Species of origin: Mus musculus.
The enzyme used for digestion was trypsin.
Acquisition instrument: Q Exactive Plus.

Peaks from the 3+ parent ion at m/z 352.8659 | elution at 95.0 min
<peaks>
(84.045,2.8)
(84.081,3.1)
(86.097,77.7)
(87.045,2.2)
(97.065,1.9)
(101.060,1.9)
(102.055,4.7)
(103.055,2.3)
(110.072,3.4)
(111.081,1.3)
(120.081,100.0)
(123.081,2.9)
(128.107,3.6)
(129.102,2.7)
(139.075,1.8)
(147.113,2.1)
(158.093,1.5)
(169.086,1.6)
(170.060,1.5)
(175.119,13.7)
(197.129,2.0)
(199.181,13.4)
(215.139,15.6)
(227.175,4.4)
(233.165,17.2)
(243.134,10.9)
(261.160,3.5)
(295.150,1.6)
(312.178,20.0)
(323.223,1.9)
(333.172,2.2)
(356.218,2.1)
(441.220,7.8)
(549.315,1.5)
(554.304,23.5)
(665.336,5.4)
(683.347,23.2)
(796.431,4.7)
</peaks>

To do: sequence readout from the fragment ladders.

The 3+ precursor at m/z 352.8659 corresponds to a neutral mass of 1055.576 Da.

y ladder, read from the C-terminal end, beginning with water plus a proton (19.018):
y1 175.119: +156.101 = R
y2 312.178: +137.059 = H
y3 441.220: +129.042 = E
y4 554.304: +113.084 = L/I
y5 683.347: +129.043 = E
y6 796.431: +113.084 = L/I
Beyond the last y ion, up to the whole peptide (MH+): 260.15 = a mass that would fit F + L/I

Combined: [gap 260.15]LELEHR. These steps give only the mass of each gap. Read L as L or I.

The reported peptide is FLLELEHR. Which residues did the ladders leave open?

FL weighs 260.152, for the gap of 260.15.
Its calculated mass is 1055.576 Da, and the precursor gives 1055.576.

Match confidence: secure
Ions assigned:
175.119 y1
312.178 y2
441.220 y3
554.304 y4
683.347 y5
796.431 y6
261.160 b2
158.093 y1-NH3
295.150 y2-NH3
665.336 y5-H2O
333.172 y5-H2O++
233.165 a2
199.181 int(LL-CO)
215.139 int(LE-CO)
227.175 int(LL)
243.134 int(LE)
356.218 int(LLE)
84.045 E-H2O immonium
86.097 L/I immonium
102.055 E immonium
110.072 H immonium
120.081 F immonium